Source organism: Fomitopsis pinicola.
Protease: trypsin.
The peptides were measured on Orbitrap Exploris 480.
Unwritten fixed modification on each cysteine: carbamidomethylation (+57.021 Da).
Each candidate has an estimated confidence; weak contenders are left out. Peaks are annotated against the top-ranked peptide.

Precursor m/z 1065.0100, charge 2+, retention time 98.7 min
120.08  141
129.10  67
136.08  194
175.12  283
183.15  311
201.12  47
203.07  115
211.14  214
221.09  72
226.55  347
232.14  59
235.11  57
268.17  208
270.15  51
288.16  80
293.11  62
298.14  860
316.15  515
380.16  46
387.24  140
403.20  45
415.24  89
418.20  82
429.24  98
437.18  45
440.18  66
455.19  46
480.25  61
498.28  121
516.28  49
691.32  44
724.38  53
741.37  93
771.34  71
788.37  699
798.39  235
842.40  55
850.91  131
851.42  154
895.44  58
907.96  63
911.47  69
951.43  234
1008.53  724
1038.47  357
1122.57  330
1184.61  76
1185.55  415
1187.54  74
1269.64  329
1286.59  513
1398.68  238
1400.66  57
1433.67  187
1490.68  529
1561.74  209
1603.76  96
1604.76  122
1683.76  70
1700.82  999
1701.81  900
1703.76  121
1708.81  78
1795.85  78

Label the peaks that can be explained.
175.12 y(1), 232.14 y(2), 480.25 y(4), 741.37 y(7), 798.39 y(8), 911.47 y(9), 1008.53 y(10), 1122.57 y(11), 1269.64 y(12), 1398.68 y(13), 1561.74 y(14), 1708.81 y(15), 1795.85 y(16), 221.09 b(2), 403.20 b(4)-H2O, 268.17 int PLG, 440.18 int FYE, 120.08 immonium F, 136.08 immonium Y

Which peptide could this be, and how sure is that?
YGISFYEFNPLGGGFFTGR
Est. probability: 99%

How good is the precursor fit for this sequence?
The mass error is 0.0 ppm, as the calculated m/z is 1065.0100.